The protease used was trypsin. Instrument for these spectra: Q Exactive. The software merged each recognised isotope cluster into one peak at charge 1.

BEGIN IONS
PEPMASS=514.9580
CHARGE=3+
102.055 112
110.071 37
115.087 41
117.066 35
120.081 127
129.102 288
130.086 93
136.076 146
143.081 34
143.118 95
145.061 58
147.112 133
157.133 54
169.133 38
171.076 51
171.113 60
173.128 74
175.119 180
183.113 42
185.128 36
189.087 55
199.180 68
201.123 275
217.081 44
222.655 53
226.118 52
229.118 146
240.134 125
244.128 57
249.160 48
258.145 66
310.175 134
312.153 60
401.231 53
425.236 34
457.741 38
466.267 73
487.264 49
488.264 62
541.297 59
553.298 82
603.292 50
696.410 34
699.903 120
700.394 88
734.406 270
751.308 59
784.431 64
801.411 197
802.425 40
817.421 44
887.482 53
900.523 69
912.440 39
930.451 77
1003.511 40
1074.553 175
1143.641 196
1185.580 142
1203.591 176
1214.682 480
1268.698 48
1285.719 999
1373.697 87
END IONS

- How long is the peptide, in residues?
  Peptide length = 14 residues.

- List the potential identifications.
  GSLAADKVVEEIRR (confidence 99%)

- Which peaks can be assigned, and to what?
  {"102.055": "imm(E)", "115.087": "int AA-CO", "117.066": "a(2)+", "143.081": "int AA", "145.061": "b(2)+", "157.133": "int LA-CO", "173.128": "int SL-CO", "175.119": "y(1)+", "183.113": "int SL-H2O", "185.128": "int LA", "201.123": "int SL", "222.655": "y(3)++", "229.118": "int VE", "240.134": "b(3)-H2O+", "244.128": "int DK", "258.145": "b(3)+", "401.231": "y(6)++", "699.903": "y(12)++", "784.431": "y(6)-NH3+", "900.523": "y(7)+", "1143.641": "y(9)+", "1214.682": "y(10)+", "1268.698": "y(11)-NH3+", "1285.719": "y(11)+"}

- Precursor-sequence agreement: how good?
  We calculate m/z 514.9581, so the error is -0.2 ppm.

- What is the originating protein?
  Peroxisomal multifunctional enzyme type 2 (HSD17B4, P51659), residues 51 to 64.